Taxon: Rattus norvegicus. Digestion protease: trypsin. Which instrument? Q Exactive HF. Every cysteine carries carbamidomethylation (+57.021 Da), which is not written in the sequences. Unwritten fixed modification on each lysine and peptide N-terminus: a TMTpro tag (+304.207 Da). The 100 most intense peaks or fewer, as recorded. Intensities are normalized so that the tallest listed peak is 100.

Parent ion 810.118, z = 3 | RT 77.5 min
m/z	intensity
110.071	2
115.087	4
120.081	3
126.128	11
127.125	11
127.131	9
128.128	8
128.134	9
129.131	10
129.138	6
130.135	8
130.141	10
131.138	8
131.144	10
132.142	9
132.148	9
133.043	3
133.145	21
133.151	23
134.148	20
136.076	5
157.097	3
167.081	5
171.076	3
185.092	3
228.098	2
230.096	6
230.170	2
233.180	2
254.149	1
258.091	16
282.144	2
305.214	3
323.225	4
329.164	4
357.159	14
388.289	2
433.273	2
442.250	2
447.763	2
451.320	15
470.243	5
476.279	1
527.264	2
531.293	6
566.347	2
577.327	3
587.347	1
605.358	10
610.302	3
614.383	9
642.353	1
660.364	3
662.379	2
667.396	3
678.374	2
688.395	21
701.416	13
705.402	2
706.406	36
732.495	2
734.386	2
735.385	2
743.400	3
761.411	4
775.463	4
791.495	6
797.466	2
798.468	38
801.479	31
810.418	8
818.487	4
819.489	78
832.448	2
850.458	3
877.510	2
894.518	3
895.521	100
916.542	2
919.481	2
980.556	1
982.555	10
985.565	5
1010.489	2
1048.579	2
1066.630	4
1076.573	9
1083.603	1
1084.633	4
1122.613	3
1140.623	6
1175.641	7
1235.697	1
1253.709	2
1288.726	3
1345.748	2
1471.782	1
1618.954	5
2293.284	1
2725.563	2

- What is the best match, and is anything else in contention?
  {"GATATLPCVLGTSPPSYK": "confident"}

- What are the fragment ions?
    895.52 y5
  819.49 b6
  798.47 y4
  706.41 b5
  801.48 b6-H2O
  133.15 tag reporter
  133.15 tag reporter
  688.40 b5-H2O
  134.15 tag reporter
  258.09 PC internal
  451.32 y1
  357.16 PCV internal
  701.42 y3
  127.13 tag reporter
  126.13 tag reporter
  129.13 tag reporter
  982.56 y6
  131.14 tag reporter
  605.36 b4
  130.14 tag reporter
  614.38 y2
  127.13 tag reporter
  1076.57 b8
  132.15 tag reporter
  128.13 tag reporter
  132.14 tag reporter
  130.14 tag reporter
  131.14 tag reporter
  128.13 tag reporter
  1175.64 b9
  129.14 tag reporter
  1140.62 y8
  230.10 PC-CO internal
  791.50 a6
  136.08 Y immonium
  167.08 SP-H2O internal
  470.24 LPCV internal
  157.10 SP-CO internal
  1288.73 b10
  185.09 SP internal
  133.04 C(cam) immonium
  305.21 tag ion
  1122.61 y8-H2O
  433.27 b2
  1048.58 a8
  877.51 y5-H2O
  1253.71 y9
  916.54 b7
  1345.75 b11
  527.26 PCVLG internal
  282.14 SPP internal
  1083.60 y7
  587.35 b4-H2O
  1235.70 y9-H2O

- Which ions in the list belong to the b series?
  b2, b4, b5, b6, b7, b8, b9, b10 and b11.

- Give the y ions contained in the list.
  y1, y2, y3, y4, y5, y6, y7, y8 and y9.

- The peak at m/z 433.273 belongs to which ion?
  At m/z 433.273 the ion is b2, which denotes the first 2 residues (GA), charge 1+.

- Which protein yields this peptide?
  Hyaluronan and proteoglycan link protein 2 (Hapln2, Q9ESM2), residues 51 to 68.